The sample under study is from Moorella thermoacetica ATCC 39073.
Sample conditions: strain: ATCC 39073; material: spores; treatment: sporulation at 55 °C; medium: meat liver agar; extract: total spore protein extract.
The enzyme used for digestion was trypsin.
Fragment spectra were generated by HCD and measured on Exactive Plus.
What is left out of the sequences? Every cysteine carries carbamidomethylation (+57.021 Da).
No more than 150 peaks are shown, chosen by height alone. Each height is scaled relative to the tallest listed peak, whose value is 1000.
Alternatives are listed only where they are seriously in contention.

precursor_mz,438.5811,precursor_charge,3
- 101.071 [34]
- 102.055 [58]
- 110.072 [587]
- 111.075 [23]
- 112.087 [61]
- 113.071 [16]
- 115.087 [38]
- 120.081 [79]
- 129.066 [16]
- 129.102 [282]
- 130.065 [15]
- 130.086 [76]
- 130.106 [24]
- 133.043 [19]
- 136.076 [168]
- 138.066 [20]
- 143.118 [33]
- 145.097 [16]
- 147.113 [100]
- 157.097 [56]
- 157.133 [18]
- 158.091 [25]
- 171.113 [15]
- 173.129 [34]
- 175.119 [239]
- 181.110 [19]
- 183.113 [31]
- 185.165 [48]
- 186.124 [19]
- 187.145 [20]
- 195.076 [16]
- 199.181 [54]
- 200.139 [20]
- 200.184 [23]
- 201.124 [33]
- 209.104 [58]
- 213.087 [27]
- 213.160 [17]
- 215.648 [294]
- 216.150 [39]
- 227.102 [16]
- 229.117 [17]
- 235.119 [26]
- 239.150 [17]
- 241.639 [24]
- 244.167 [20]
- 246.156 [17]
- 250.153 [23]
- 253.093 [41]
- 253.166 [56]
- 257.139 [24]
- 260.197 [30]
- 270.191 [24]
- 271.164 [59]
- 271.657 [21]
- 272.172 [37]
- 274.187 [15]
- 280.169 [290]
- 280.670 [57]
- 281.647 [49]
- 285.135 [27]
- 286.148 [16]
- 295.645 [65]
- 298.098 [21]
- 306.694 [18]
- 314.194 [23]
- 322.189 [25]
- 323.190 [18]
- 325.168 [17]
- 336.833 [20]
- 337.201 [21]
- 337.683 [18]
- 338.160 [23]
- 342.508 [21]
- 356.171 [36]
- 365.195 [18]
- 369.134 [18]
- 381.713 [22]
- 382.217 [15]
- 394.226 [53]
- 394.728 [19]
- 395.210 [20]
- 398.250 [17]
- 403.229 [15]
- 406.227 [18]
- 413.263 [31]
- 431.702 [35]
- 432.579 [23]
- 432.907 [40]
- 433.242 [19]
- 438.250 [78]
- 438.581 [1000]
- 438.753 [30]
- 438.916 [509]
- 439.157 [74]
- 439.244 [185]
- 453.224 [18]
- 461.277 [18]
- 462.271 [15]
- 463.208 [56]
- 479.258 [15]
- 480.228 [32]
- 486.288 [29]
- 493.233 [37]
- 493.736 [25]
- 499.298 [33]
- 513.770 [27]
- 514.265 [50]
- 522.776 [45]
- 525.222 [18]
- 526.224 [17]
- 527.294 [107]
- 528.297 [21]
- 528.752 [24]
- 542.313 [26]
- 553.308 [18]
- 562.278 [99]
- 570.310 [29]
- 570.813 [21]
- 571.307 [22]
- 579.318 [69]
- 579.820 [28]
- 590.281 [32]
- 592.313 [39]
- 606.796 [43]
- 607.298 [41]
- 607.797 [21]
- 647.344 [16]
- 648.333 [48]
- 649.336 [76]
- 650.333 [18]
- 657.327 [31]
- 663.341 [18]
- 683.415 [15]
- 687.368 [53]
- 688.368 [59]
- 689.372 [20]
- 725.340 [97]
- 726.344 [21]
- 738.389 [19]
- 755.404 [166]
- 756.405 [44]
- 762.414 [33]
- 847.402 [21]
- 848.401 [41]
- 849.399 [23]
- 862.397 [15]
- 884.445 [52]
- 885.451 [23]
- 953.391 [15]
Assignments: 101.07 (imm. Q) | 102.06 (imm. E) | 112.09 (imm. R-NH3) | 158.09 (y1-NH3) | 175.12 (y1) | 215.65 (y3^2) | 216.15 (y3^2 M+1) | 253.17 (b2-NH3) | 270.19 (b2) | 271.16 (y4-H2O^2) | 271.66 (y4-NH3^2) | 280.17 (y4^2) | 280.67 (y4^2 M+1) | 314.19 (y2-NH3) | 337.68 (y5^2) | 394.23 (y6^2) | 394.73 (y6^2 M+1) | 398.25 (b3) | 413.26 (y3-NH3) | 432.58 (p-H2O^3) | 432.91 (p-NH3^3) | 433.24 (p-NH3^3 M+1) | 438.58 (p^3) | 438.92 (p^3 M+1) | 499.30 (a4) | 513.77 (y8-H2O^2) | 514.27 (y8-NH3^2) | 522.78 (y8^2) | 527.29 (b4) | 528.30 (b4 M+1) | 570.31 (b9^2) | 570.81 (b9^2 M+1) | 592.31 (y9-NH3^2) | 657.33 (y5-NH3) | 755.40 (b6) | 756.41 (b6 M+1) | 884.45 (b7) | 885.45 (b7 M+1)
Top candidate: LRQELDEVRR - 0.99
Mods: none
Formula: C54H96N20O18
Mass error: +0.2 ppm
Bonds covered: 7 of 9
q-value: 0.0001
Residues whose order the peaks leave open: L1-R2, V8-R9
Likely co-fragmented peptide: HFAPHYVCQR, charge 3, m/z 438.88; its peaks: 285.14 (b2) | 356.17 (b3) | 453.22 (b4) | 463.21 (y3) | 562.28 (y4) | 590.28 (b5) | 725.34 (y5) | 862.40 (y6)